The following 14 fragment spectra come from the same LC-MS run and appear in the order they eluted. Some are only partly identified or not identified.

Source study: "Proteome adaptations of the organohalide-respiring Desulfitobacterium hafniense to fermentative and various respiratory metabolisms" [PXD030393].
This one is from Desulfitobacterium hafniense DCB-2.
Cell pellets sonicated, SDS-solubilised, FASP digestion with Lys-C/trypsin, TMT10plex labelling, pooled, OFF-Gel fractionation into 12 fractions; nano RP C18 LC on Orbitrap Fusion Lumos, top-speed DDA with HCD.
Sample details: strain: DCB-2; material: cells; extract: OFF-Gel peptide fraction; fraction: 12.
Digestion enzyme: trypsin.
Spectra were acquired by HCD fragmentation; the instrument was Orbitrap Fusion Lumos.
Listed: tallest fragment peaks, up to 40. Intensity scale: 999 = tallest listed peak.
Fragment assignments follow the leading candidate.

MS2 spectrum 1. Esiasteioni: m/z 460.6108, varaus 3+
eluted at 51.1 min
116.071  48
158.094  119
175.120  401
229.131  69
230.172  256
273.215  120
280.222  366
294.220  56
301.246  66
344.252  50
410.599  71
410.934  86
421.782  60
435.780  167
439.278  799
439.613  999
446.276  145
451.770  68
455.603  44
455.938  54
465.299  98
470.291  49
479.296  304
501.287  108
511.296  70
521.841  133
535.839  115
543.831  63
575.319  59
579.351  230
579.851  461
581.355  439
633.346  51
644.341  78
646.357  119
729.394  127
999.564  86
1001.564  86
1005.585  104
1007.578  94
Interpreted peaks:
| m/z | ion |
|---|---|
| 439.61 | prec-CH4SO+++ isotope |
| 439.28 | prec-CH4SO+++ |
| 175.12 | y1 |
| 230.17 | intact tag |
| 446.28 | y4 |
| 729.39 | y7-CH4SO |
| 158.09 | y1-NH3 |
| 646.36 | y6 |
| 511.30 | b5++ |
| 229.13 | y2-NH3 |
| 575.32 | y5 |
| 294.22 | b1++ |
Top candidate: (+229.16)-K(+229.16)M(+15.99)AESLAR
Est. probability: 90%

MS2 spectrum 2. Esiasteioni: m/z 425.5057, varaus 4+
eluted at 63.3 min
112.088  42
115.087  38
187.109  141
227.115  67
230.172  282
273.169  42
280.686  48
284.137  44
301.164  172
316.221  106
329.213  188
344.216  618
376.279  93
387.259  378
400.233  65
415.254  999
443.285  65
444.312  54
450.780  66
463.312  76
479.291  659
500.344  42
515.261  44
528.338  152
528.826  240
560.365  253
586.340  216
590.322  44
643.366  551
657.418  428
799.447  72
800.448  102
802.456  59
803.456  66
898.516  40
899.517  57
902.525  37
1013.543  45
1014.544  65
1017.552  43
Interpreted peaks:
| m/z | ion |
|---|---|
| 415.25 | b2 |
| 479.29 | y7++ |
| 344.22 | b1 |
| 643.37 | b4 |
| 657.42 | y4 |
| 387.26 | a2 |
| 230.17 | intact tag |
| 560.37 | y3 |
| 528.83 | y8++ |
| 586.34 | y9++ |
| 329.21 | y4++ |
| 301.16 | internal GSR |
| 528.34 | b3 |
| 316.22 | a1 |
| 376.28 | y1 |
| 463.31 | y2 |
| 450.78 | y6++ |
| 400.23 | internal VGSR |
| 280.69 | y3++ |
| 500.34 | a3 |
| 112.09 | imm R-NH3 |
Top candidate: (+229.16)-NALDVGSRPPSK(+229.16)
Est. probability: 99%

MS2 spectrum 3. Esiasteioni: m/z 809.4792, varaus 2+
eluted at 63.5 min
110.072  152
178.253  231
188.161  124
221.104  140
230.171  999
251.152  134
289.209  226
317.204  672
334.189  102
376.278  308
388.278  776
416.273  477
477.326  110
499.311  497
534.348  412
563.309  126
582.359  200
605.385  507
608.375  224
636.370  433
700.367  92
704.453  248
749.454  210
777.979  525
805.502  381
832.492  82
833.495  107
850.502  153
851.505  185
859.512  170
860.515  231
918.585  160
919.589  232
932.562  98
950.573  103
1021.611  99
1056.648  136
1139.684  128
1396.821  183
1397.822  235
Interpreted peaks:
| m/z | ion |
|---|---|
| 230.17 | intact tag |
| 388.28 | a2 |
| 317.20 | b1 |
| 605.39 | y4 |
| 499.31 | b3-CH4SO |
| 416.27 | b2 |
| 636.37 | b4-CH4SO |
| 534.35 | y3 |
| 805.50 | y6 |
| 376.28 | y1 |
| 704.45 | y5 |
| 289.21 | a1 |
| 749.45 | b5-CH4SO |
| 918.59 | y7 |
| 850.50 | b6-CH4SO |
| 110.07 | imm H |
| 251.15 | internal HL |
| 563.31 | b3 |
| 477.33 | y2 |
| 700.37 | b4 |
Top candidate: (+229.16)-SVM(+15.99)HLTVAGTK(+229.16)
Est. probability: 99%

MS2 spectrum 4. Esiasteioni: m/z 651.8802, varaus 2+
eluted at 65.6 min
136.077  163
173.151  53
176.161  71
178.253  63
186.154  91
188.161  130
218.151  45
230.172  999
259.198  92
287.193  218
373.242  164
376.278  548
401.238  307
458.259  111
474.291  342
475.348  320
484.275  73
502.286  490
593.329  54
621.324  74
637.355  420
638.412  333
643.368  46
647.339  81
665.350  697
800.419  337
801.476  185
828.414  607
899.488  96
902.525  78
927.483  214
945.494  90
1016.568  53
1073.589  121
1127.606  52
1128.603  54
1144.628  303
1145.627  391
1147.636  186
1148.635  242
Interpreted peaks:
| m/z | ion |
|---|---|
| 230.17 | intact tag |
| 665.35 | b4 |
| 828.41 | b5 |
| 376.28 | y1 |
| 502.29 | b3 |
| 637.36 | a4 |
| 474.29 | a3 |
| 800.42 | a5 |
| 638.41 | y3 |
| 475.35 | y2 |
| 401.24 | b2 |
| 287.19 | b1 |
| 927.48 | b6 |
| 801.48 | y4 |
| 373.24 | a2 |
| 136.08 | imm Y |
| 899.49 | a6 |
| 259.20 | a1 |
| 647.34 | b4-H2O |
| 902.53 | y5 |
| 484.28 | b3-H2O |
| 1016.57 | y6 |
| 643.37 | prec-NH3++ |
Top candidate: (+229.16)-GNTYYVK(+229.16)
Est. probability: 99%

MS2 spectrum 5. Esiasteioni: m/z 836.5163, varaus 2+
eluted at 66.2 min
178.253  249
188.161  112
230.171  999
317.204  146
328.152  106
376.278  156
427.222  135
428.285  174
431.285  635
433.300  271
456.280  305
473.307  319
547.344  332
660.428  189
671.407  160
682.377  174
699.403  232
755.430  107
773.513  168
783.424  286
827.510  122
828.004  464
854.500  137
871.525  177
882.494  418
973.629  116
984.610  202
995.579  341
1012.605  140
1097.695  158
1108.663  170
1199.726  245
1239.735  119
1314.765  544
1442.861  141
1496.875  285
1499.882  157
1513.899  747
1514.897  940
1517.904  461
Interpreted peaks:
| m/z | ion |
|---|---|
| 230.17 | intact tag |
| 828.00 | prec-NH3++ |
| 882.49 | b6-NH3 |
| 995.58 | b7-NH3 |
| 547.34 | y3 |
| 473.31 | b2 |
| 456.28 | b2-NH3 |
| 783.42 | b5-NH3 |
| 433.30 | y2 |
| 1199.73 | y9 |
| 699.40 | b4 |
| 984.61 | a7 |
| 660.43 | y4 |
| 428.29 | y6-NH3++ |
| 682.38 | b4-NH3 |
| 1108.66 | b8-NH3 |
| 773.51 | y5 |
| 671.41 | a4 |
| 376.28 | y1 |
| 317.20 | b1 |
| 1012.61 | b7 |
| 427.22 | internal PETV |
| 827.51 | prec-H2O++ |
| 1239.74 | b9 |
| 973.63 | y7 |
| 328.15 | internal PET |
Top candidate: (+229.16)-SRPETVIINGK(+229.16)
Est. probability: 99%

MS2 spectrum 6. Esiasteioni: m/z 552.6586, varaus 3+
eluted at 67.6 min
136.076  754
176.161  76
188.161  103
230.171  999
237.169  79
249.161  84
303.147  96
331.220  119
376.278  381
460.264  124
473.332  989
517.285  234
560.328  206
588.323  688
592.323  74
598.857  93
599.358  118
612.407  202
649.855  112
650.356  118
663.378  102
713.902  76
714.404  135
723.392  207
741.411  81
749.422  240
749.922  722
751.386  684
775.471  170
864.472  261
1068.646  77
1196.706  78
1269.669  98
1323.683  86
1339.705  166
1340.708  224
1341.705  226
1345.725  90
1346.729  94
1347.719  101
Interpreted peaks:
| m/z | ion |
|---|---|
| 230.17 | intact tag |
| 473.33 | y2 |
| 136.08 | imm Y |
| 588.32 | b4 |
| 751.39 | b5 |
| 376.28 | y1 |
| 864.47 | b6 |
| 517.29 | b3 |
| 723.39 | a5 |
| 560.33 | a4 |
| 612.41 | y3-NH3 |
| 775.47 | y4-NH3 |
| 460.26 | b2 |
| 331.22 | b1 |
| 599.36 | y8++ isotope |
| 663.38 | y9++ |
| 598.86 | y8++ |
| 237.17 | y2++ |
| 1196.71 | y8 |
| 1068.65 | y6 |
| 592.32 | b8++ |
Top candidate: (+229.16)-TEGAYLYRPK(+229.16)
Est. probability: 99%

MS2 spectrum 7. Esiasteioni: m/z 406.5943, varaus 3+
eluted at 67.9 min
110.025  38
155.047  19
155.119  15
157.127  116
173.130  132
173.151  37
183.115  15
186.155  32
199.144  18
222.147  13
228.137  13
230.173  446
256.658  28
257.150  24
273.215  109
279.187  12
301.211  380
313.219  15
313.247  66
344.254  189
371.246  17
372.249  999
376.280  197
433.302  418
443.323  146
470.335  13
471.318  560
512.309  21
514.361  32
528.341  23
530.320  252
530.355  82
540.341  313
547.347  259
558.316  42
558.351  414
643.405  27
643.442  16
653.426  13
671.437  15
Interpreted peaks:
| m/z | ion |
|---|---|
| 372.25 | b2 |
| 471.32 | b3 |
| 230.17 | intact tag |
| 433.30 | y2 |
| 558.35 | b4 |
| 301.21 | b1 |
| 540.34 | b4-H2O |
| 547.35 | y3 |
| 530.32 | y3-NH3 |
| 376.28 | y1 |
| 344.25 | a2 |
| 443.32 | a3 |
| 273.22 | a1 |
| 530.36 | a4 |
| 643.41 | y4-NH3 |
| 643.44 | a5 |
| 671.44 | b5 |
| 228.14 | internal LN |
| 653.43 | b5-H2O |
Top candidate: (+229.16)-AAVSLNGK(+229.16)
Est. probability: 99%

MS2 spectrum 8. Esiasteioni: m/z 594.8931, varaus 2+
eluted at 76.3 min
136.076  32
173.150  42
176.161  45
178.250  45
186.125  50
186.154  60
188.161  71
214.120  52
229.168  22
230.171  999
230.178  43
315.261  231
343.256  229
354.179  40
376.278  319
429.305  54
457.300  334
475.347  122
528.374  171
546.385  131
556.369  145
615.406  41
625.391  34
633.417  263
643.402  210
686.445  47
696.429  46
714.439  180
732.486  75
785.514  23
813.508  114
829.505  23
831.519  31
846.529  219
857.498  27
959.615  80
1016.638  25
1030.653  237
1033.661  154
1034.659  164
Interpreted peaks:
| m/z | ion |
|---|---|
| 230.17 | intact tag |
| 457.30 | b2 |
| 376.28 | y1 |
| 633.42 | y4 |
| 315.26 | a1 |
| 343.26 | b1 |
| 846.53 | y6 |
| 643.40 | b4 |
| 714.44 | b5 |
| 528.37 | a3 |
| 556.37 | b3 |
| 546.39 | y3 |
| 475.35 | y2 |
| 813.51 | b6 |
| 732.49 | y5 |
| 429.31 | a2 |
| 214.12 | internal NV |
| 186.13 | internal NV-CO |
| 686.45 | a5 |
| 696.43 | b5-H2O |
| 615.41 | y4-H2O |
| 625.39 | b4-H2O |
| 785.51 | a6 |
| 829.51 | y6-NH3 |
Top candidate: (+229.16)-INVSAVK(+229.16)
Est. probability: 99%

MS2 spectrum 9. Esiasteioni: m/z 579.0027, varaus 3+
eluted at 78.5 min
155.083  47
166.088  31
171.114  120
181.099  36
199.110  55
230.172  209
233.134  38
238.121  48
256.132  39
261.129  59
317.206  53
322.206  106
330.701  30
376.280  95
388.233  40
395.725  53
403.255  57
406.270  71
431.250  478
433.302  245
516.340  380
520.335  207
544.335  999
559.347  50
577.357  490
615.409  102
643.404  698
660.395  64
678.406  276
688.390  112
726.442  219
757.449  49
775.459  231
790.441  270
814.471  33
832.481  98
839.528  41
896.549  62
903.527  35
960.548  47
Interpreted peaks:
| m/z | ion |
|---|---|
| 544.34 | b3 |
| 643.40 | b4 |
| 577.36 | y4 |
| 431.25 | b2 |
| 516.34 | a3 |
| 678.41 | y5 |
| 790.44 | b5 |
| 433.30 | y2 |
| 775.46 | y6 |
| 726.44 | b5-CH4SO |
| 230.17 | intact tag |
| 520.34 | y3 |
| 171.11 | internal LG |
| 615.41 | a4 |
| 832.48 | y7 |
| 376.28 | y1 |
| 660.40 | y5-H2O |
| 896.55 | b7-CH4SO |
| 261.13 | internal M(+15.99)L |
| 403.26 | a2 |
| 199.11 | internal PT |
| 317.21 | b1 |
| 559.35 | y4-H2O |
| 757.45 | y6-H2O |
| 238.12 | internal GPT-H2O |
| 155.08 | internal GP |
| 960.55 | b7 |
| 839.53 | b6-CH4SO |
| 388.23 | y6++ |
| 256.13 | internal GPT |
| 233.13 | internal M(+15.99)L-CO |
| 181.10 | internal PT-H2O |
| 903.53 | b6 |
| 814.47 | y7-H2O |
| 330.70 | y5-H2O++ |
Top candidate: (+229.16)-SNIVM(+15.99)LGPTGSGK(+229.16)
Est. probability: 99%

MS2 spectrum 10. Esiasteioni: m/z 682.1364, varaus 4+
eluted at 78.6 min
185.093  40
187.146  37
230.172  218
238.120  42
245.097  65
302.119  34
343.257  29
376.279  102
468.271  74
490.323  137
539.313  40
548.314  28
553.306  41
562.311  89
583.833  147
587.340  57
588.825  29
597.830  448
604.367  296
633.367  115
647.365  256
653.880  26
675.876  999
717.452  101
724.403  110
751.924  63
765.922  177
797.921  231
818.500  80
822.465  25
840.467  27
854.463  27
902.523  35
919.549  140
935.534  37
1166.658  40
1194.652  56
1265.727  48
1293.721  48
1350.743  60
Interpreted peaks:
| m/z | ion |
|---|---|
| 675.88 | b11++ |
| 597.83 | b9++ |
| 604.37 | y3 |
| 647.37 | b10++ |
| 797.92 | b13++ |
| 230.17 | intact tag |
| 919.55 | y6 |
| 490.32 | y2 |
| 724.40 | b12++ |
| 376.28 | y1 |
| 717.45 | y4 |
| 562.31 | b8++ |
| 818.50 | y5 |
| 468.27 | b6++ |
| 245.10 | internal PM(+15.99) |
| 1350.74 | b11 |
| 587.34 | y3-NH3 |
| 1194.65 | b9 |
| 1265.73 | a10 |
| 1293.72 | b10 |
| 553.31 | b8-H2O++ |
| 185.09 | internal PS |
| 1166.66 | a9 |
| 935.53 | b6 |
| 902.52 | y6-NH3 |
| 302.12 | internal GPM(+15.99) |
| 588.83 | b9-H2O++ |
| 343.26 | b1 |
| 854.46 | b14++ |
Top candidate: (+229.16)-IHRPSDTSAVGPM(+15.99)LVTTLNNK(+229.16)
Est. probability: 99%

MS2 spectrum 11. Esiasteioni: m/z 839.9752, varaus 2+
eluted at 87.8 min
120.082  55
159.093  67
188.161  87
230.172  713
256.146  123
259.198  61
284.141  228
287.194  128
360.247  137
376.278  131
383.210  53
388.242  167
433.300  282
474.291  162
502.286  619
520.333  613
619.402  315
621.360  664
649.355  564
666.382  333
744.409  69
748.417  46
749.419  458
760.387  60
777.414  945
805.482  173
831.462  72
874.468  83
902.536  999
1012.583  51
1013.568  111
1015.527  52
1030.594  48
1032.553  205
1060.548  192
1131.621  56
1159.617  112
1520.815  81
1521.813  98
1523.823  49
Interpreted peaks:
| m/z | ion |
|---|---|
| 902.54 | y6 |
| 777.41 | b5 |
| 230.17 | intact tag |
| 621.36 | a4 |
| 502.29 | b3 |
| 520.33 | y3 |
| 649.36 | b4 |
| 749.42 | a5 |
| 619.40 | y4 |
| 433.30 | y2 |
| 284.14 | internal PW |
| 1032.55 | a7 |
| 1060.55 | b7 |
| 805.48 | y5 |
| 388.24 | b2 |
| 474.29 | a3 |
| 360.25 | a2 |
| 376.28 | y1 |
| 287.19 | b1 |
| 256.15 | internal PW-CO |
| 1159.62 | b8 |
| 1013.57 | y7-NH3 |
| 874.47 | b6 |
| 831.46 | prec-NH3++ |
| 159.09 | imm W |
| 259.20 | a1 |
| 760.39 | b5-NH3 |
| 1131.62 | a8 |
| 120.08 | imm F |
| 383.21 | internal PWV |
| 1012.58 | y7-H2O |
| 1030.59 | y7 |
Top candidate: (+229.16)-GTNFQPWVSGK(+229.16)
Est. probability: 99%

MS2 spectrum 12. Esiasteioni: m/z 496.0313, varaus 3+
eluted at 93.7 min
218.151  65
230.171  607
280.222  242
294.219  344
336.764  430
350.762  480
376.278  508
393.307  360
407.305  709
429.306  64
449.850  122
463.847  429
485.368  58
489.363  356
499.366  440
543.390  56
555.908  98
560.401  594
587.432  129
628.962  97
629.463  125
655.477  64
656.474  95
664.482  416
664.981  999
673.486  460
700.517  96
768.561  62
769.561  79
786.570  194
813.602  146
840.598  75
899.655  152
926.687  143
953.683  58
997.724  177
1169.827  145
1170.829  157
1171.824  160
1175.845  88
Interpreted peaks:
| m/z | ion |
|---|---|
| 407.31 | b3++ |
| 230.17 | intact tag |
| 560.40 | y3 |
| 376.28 | y1 |
| 350.76 | b2++ |
| 673.49 | y4 |
| 499.37 | b5++ |
| 463.85 | b4++ |
| 489.36 | y2 |
| 294.22 | b1++ |
| 786.57 | y5 |
| 997.72 | b5 |
| 899.66 | y6 |
| 813.60 | b3 |
| 926.69 | b4 |
| 587.43 | b1 |
| 555.91 | b6++ |
| 700.52 | b2 |
| 655.48 | y4-H2O |
Top candidate: (+229.16)-K(+229.16)LLLAIK(+229.16)
Est. probability: 50%
Competing matches: (+229.16)-K(+229.16)ILLALK(+229.16), probability 50%
Mass alone cannot separate the I and L versions.

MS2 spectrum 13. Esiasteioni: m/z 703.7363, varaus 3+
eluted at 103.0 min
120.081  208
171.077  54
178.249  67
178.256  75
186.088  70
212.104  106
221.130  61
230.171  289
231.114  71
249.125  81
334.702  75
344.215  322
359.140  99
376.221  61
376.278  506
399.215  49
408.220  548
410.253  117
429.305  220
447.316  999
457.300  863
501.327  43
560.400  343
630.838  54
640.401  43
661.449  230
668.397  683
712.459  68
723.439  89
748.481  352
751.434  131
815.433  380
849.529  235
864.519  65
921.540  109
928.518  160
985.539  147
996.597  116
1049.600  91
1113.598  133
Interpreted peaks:
| m/z | ion |
|---|---|
| 447.32 | y2 |
| 457.30 | b2 |
| 668.40 | b4 |
| 376.28 | y1 |
| 815.43 | b5 |
| 748.48 | y5 |
| 560.40 | y3 |
| 344.22 | b1 |
| 230.17 | intact tag |
| 849.53 | y6 |
| 661.45 | y4 |
| 429.31 | a2 |
| 120.08 | imm F |
| 928.52 | b6 |
| 985.54 | b7 |
| 1113.60 | b8 |
| 751.43 | b5-CH4SO |
| 996.60 | y7 |
| 921.54 | b7-CH4SO |
| 212.10 | internal PN |
| 359.14 | internal PNM(+15.99) |
| 1049.60 | b8-CH4SO |
| 249.13 | internal FT |
| 231.11 | internal FT-H2O |
| 186.09 | internal GQ |
| 864.52 | b6-CH4SO |
| 221.13 | internal FT-CO |
| 640.40 | a4 |
Top candidate: (+229.16)-NIPNM(+15.99)LGQFTSTLAK(+229.16)
Est. probability: 99%

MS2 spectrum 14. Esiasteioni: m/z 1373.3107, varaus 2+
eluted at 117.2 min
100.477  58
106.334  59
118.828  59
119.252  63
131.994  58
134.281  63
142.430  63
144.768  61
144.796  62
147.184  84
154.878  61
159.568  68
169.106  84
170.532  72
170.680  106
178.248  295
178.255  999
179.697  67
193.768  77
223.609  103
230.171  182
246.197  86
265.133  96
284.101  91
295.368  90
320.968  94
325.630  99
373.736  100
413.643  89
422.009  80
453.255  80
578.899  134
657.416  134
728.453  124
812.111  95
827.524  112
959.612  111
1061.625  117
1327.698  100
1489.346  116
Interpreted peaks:
| m/z | ion |
|---|---|
| 230.17 | intact tag |
| 657.42 | b5 |
| 728.45 | b6 |
| 1061.63 | b9 |
| 827.52 | b7 |
| 959.61 | y8 |
Top candidate: (+229.16)-LGGVTAVFSTPGSGNVIGGTGVVLK(+229.16)
Est. probability: 60%